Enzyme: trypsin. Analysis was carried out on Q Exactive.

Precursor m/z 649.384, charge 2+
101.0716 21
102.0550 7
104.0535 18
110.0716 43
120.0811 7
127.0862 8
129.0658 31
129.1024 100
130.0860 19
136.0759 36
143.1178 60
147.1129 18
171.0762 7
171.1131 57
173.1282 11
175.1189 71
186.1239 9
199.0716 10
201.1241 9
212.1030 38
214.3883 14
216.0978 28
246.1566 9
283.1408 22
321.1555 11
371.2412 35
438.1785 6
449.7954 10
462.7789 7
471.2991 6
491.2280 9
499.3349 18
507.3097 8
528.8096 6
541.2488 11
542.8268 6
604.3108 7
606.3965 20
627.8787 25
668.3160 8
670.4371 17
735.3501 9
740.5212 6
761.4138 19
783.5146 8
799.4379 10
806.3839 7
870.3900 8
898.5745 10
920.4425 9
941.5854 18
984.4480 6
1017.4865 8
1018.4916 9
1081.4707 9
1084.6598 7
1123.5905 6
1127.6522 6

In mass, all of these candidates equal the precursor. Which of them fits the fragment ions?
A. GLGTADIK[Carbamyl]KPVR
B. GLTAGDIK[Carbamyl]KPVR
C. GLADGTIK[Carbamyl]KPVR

It's C: GLADGTIK[Carbamyl]KPVR. In terms of matched b and y ions, the counts are 8 for A, 8 for B and 11 for C.

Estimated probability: 90%
Explained peaks: 143.1178 = a2, 171.1131 = b2, 175.1189 = y1, 371.2412 = y3, 462.7789 = y8-17^2, 471.2991 = y8^2, 499.3349 = y4, 528.8096 = y9^2, 670.4371 = y5, 783.5146 = y6, 799.4379 = b8, 941.5854 = y8, 1127.6522 = y10